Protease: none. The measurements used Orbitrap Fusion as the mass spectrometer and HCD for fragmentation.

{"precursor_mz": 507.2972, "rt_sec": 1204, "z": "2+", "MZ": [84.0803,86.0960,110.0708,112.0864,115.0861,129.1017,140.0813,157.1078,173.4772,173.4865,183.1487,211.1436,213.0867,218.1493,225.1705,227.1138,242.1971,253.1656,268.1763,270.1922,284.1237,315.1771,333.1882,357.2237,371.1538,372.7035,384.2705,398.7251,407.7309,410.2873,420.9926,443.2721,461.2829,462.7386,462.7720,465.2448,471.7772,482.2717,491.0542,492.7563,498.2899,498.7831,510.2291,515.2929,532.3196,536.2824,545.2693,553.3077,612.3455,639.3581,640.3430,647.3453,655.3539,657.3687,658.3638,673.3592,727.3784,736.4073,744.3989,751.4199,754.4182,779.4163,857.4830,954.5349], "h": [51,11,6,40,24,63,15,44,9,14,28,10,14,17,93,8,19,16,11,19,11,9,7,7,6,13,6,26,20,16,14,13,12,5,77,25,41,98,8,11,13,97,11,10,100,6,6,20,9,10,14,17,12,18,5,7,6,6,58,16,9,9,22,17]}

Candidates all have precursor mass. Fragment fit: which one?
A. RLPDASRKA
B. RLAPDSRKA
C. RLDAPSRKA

Answer: A

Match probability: 99%
Identified fragments:
218.1493	y2
461.2829	y4
532.3196	y5
647.3453	y6
744.3989	y7
372.7035	y7(2+)
857.4830	y8
270.1922	b2
482.2717	b4
553.3077	b5
640.3430	b6
398.7251	b7(2+)
462.7720	b8(2+)
357.2237	y3-17
443.2721	y4-18
515.2929	y5-17
727.3784	y7-17
253.1656	b2-17
465.2448	b4-17
536.2824	b5-17
779.4163	b7-17
242.1971	a2
612.3455	a6
498.2899	precursor-18(2+)
498.7831	precursor-17(2+)
183.1487	internal-LP-28
211.1436	internal-LP
213.0867	internal-PD
284.1237	internal-PDA
315.1771	internal-ASR
371.1538	internal-PDAS
655.3539	internal-PDASRK
84.0803	immonium K-17
86.0960	immonium L/I
112.0864	immonium R-17